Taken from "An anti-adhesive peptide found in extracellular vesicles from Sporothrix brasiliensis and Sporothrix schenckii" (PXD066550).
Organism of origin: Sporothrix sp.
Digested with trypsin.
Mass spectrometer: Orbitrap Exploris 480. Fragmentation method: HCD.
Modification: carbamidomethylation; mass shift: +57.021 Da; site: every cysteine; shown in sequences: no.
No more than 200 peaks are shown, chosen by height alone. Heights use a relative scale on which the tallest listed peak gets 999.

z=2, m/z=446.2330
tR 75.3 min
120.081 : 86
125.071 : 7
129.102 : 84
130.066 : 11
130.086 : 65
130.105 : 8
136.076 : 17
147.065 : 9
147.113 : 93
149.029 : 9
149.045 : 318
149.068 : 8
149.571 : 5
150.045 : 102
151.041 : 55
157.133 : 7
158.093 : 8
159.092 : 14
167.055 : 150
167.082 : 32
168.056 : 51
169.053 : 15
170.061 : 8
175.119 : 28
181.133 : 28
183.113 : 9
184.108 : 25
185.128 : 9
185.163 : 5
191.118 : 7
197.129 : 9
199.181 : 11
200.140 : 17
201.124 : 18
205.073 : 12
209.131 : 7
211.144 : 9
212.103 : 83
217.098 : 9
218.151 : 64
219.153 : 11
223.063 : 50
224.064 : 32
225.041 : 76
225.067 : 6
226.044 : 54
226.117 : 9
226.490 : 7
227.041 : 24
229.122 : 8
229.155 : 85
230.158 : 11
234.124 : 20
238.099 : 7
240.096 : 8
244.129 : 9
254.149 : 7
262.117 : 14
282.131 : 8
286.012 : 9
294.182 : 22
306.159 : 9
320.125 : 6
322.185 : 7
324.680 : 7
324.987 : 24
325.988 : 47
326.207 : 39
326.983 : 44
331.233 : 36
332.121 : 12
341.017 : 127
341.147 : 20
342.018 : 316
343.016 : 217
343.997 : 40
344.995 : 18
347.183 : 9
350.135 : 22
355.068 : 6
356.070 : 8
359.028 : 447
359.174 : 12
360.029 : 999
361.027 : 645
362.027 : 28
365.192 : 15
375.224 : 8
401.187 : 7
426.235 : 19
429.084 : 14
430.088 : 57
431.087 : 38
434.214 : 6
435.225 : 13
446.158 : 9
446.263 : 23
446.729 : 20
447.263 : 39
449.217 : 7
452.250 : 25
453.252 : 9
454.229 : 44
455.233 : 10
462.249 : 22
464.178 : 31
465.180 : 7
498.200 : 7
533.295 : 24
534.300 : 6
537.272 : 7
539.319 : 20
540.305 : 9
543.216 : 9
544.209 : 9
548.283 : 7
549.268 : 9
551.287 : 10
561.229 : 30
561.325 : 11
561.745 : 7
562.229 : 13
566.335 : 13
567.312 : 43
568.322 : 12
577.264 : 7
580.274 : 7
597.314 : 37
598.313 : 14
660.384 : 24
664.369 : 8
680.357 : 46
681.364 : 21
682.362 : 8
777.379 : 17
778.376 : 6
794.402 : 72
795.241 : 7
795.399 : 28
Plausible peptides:
1. PNFSDIAK (prob. 85%)
Formula: C40H62N10O13
Explained intensity: 15%
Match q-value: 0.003
From protein: Mitochondrial porin (POR1, A0ABP0C614)
Protein positions: 4-11
Observed mass: 890.451 Da
Assignments: 147.113 [y1], 218.151 [y2], 331.233 [y3], 533.295 [y5], 680.357 [y6], 794.402 [y7], 212.103 [b2], 359.174 [b3], 561.229 [b5], 129.102 [y1-H2O], 130.086 [y1-NH3], 200.140 [y2-H2O], 201.124 [y2-NH3], 777.379 [y7-NH3], 543.216 [b5-H2O], 544.209 [b5-NH3], 184.108 [a2], 120.081 [imm. F], 130.105 [y1-H2O isotope], 219.153 [y2 isotope], 534.300 [y5 isotope], 562.229 [b5 isotope], 681.364 [y6 isotope], 682.362 [y6 2nd isotope], 778.376 [y7-NH3 isotope], 795.399 [y7 isotope]